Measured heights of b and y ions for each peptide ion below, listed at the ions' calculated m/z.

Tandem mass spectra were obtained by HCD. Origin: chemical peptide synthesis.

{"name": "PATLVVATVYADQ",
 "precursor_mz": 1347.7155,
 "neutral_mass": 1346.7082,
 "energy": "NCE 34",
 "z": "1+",
 "peak_list": {"147.076": [5.0, "y1"], "169.097": [18.0, "b2"], "262.103": [4.0, "y2"], "270.145": [47.0, "b3"], "383.229": [92.0, "b4"], "482.297": [100.0, "b5"], "496.204": [6.0, "y4"], "581.366": [37.0, "b6"], "652.403": [17.0, "b7"], "753.451": [7.0, "b8"]}}

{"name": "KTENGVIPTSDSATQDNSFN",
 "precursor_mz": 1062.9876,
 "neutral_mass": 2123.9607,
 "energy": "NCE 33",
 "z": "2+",
 "peak_list": {"133.061": [9.0, "y1"], "230.150": [3.0, "b2"], "280.129": [14.0, "y2"], "359.193": [5.0, "b3"], "367.161": [4.0, "y3"], "473.235": [7.0, "b4"], "481.204": [2.0, "y4"], "530.257": [2.0, "b5"], "596.231": [2.0, "y5"], "615.304": [1.0, "b12²⁺"], "629.325": [32.0, "b6"], "701.346": [1.0, "b14²⁺"], "724.290": [2.0, "y6"], "742.409": [100.0, "b7"], "825.337": [4.0, "y7"], "839.462": [2.0, "b8"], "923.427": [1.0, "b18²⁺"], "940.510": [4.0, "b9"], "1027.542": [1.0, "b10"], "1142.569": [3.0, "b11"], "1229.601": [1.0, "b12"], "1300.638": [3.0, "b13"], "1383.566": [8.0, "y13"], "1401.686": [2.0, "b14"]}}

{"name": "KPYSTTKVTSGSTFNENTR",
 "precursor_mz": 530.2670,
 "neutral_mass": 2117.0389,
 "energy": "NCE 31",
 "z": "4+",
 "peak_list": {"175.119": [12.0, "y1"], "226.155": [9.0, "b2"], "276.167": [10.0, "y2"], "317.151": [4.0, "y5²⁺"], "389.218": [7.0, "b3"], "390.210": [34.0, "y3"], "390.685": [4.0, "y6²⁺"], "503.782": [3.0, "b9²⁺"], "519.252": [50.0, "y4"], "547.298": [3.0, "b10²⁺"], "575.809": [12.0, "b11²⁺"], "577.298": [5.0, "b5"], "619.325": [12.0, "b12²⁺"], "633.295": [100.0, "y5"], "669.849": [19.0, "b13²⁺"], "678.346": [10.0, "b6"], "743.383": [3.0, "b14²⁺"], "780.363": [17.0, "y6"], "800.404": [3.0, "b15²⁺"], "905.509": [5.0, "b8"], "1006.557": [3.0, "b9"]}}

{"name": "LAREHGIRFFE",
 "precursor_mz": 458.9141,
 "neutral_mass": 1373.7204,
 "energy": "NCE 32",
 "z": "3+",
 "peak_list": {"148.060": [10.0, "y1"], "185.128": [1.0, "b2"], "295.129": [3.0, "y2"], "304.169": [14.0, "b5²⁺"], "332.680": [7.0, "b6²⁺"], "341.230": [1.0, "b3"], "389.222": [1.0, "b7²⁺"], "453.235": [10.0, "y7²⁺"], "467.272": [13.0, "b8²⁺"], "470.272": [4.0, "b4"], "540.807": [9.0, "b9²⁺"], "595.807": [11.0, "y9²⁺"], "598.298": [8.0, "y4"], "607.331": [3.0, "b5"], "614.341": [13.0, "b10²⁺"], "631.325": [100.0, "y10²⁺"], "664.353": [3.0, "b6"], "711.382": [6.0, "y5"], "768.404": [26.0, "y6"], "905.463": [1.0, "y7"]}}

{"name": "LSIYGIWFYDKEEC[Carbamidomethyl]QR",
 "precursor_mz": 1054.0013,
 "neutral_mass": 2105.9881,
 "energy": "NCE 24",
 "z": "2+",
 "peak_list": {"175.119": [9.0, "y1"], "463.208": [25.0, "y3"], "534.292": [23.0, "b5"], "592.251": [30.0, "y4"], "647.376": [35.0, "b6"], "721.293": [22.0, "y5"], "730.817": [26.0, "y10²⁺"], "787.359": [18.0, "y11²⁺"], "815.870": [54.0, "y12²⁺"], "833.456": [20.0, "b7"], "849.388": [100.0, "y6"], "897.401": [64.0, "y13²⁺"], "953.943": [39.0, "y14²⁺"], "964.415": [39.0, "y7"], "980.524": [7.0, "b8"], "997.459": [21.0, "y15²⁺"], "1127.479": [63.0, "y8"], "1258.614": [44.0, "b10"], "1274.547": [68.0, "y9"], "1460.626": [92.0, "y10"], "1573.710": [7.0, "y11"], "1630.732": [10.0, "y12"]}}

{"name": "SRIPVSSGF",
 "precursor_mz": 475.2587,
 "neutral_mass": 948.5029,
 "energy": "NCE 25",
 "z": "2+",
 "peak_list": {"166.086": [85.0, "y1"], "223.108": [71.0, "y2"], "227.642": [2.0, "b4²⁺"], "244.140": [7.0, "b2"], "277.176": [1.0, "b5²⁺"], "310.140": [22.0, "y3"], "320.692": [3.0, "b6²⁺"], "357.224": [19.0, "b3"], "364.208": [2.0, "b7²⁺"], "392.719": [5.0, "b8²⁺"], "397.172": [14.0, "y4"], "454.277": [2.0, "b4"], "496.240": [1.0, "y5"], "553.346": [67.0, "b5"], "593.293": [13.0, "y6"], "640.378": [54.0, "b6"], "706.377": [4.0, "y7"], "727.410": [73.0, "b7"], "784.431": [100.0, "b8"]}}

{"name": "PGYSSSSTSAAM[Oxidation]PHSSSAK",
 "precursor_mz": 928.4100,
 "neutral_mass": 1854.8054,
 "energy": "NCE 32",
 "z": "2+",
 "peak_list": {"155.081": [58.2, "b2"], "305.182": [20.9, "y3"], "318.145": [34.9, "b3"], "392.214": [23.3, "y4"], "405.177": [30.2, "b4"], "479.246": [46.5, "y5"], "492.209": [16.3, "b5"], "616.305": [11.6, "y6"], "713.358": [100.0, "y7"], "860.393": [16.3, "y8"], "931.430": [20.9, "y9"], "996.427": [16.3, "b11"], "1002.467": [23.3, "y10"], "1089.499": [20.9, "y11"], "1190.547": [23.3, "y12"], "1277.579": [18.6, "y13"], "1364.611": [14.0, "y14"], "1451.643": [14.0, "y15"]}}

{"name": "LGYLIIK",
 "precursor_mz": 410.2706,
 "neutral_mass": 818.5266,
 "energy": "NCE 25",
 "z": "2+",
 "peak_list": {"147.113": [8.0, "y1"], "171.113": [14.0, "b2"], "260.197": [13.0, "y2"], "325.218": [3.0, "y5²⁺"], "334.176": [13.0, "b3"], "373.281": [8.0, "y3"], "447.260": [14.0, "b4"], "486.365": [12.0, "y4"], "560.344": [5.0, "b5"], "649.428": [32.0, "y5"], "706.450": [100.0, "y6"]}}

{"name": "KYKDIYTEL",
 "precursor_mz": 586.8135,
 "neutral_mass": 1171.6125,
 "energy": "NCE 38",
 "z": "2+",
 "peak_list": {"132.102": [100.0, "y1"], "261.145": [9.8, "y2"], "292.166": [44.3, "b2"], "362.192": [8.2, "y3"], "406.221": [3.3, "b6²⁺"], "420.261": [23.0, "b3"], "456.745": [4.9, "b7²⁺"], "535.287": [23.0, "b4"], "648.372": [32.8, "b5"], "811.435": [21.3, "b6"], "912.483": [18.0, "b7"], "1041.525": [6.6, "b8"]}}

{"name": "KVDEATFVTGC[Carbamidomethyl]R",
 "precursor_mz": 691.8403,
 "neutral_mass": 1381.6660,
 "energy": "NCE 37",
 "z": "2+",
 "peak_list": {"175.119": [31.4, "y1"], "228.171": [11.4, "b2"], "335.150": [2.9, "y2"], "343.198": [11.4, "b3"], "392.171": [12.9, "y3"], "472.240": [1.4, "b4"], "493.219": [28.6, "y4"], "543.277": [2.9, "b5"], "592.287": [25.7, "y5"], "739.356": [35.7, "y6"], "840.403": [52.9, "y7"], "911.440": [51.4, "y8"], "1040.483": [44.3, "y9"], "1155.510": [100.0, "y10"], "1254.578": [38.6, "y11"]}}

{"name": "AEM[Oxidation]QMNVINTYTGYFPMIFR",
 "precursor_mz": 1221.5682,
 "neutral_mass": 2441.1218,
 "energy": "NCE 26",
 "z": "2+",
 "peak_list": {"175.119": [12.0, "y1"], "322.187": [24.0, "y2"], "348.122": [7.0, "b3"], "435.271": [12.0, "y3"], "476.181": [14.0, "b4"], "607.221": [21.0, "b5"], "663.365": [100.0, "y5"], "721.264": [18.0, "b6"], "810.433": [58.0, "y6"], "820.333": [61.0, "b7"], "933.417": [30.0, "b8"], "973.496": [8.0, "y7"], "1030.518": [34.0, "y8"], "1047.460": [4.0, "b9"], "1121.528": [3.0, "y18²⁺"], "1131.566": [39.0, "y9"], "1148.507": [15.0, "b10"], "1294.629": [28.0, "y10"], "1311.571": [4.0, "b11"], "1395.677": [16.0, "y11"], "1412.618": [3.0, "b12"], "1509.719": [45.0, "y12"], "1622.804": [25.0, "y13"], "1835.915": [4.0, "y15"]}}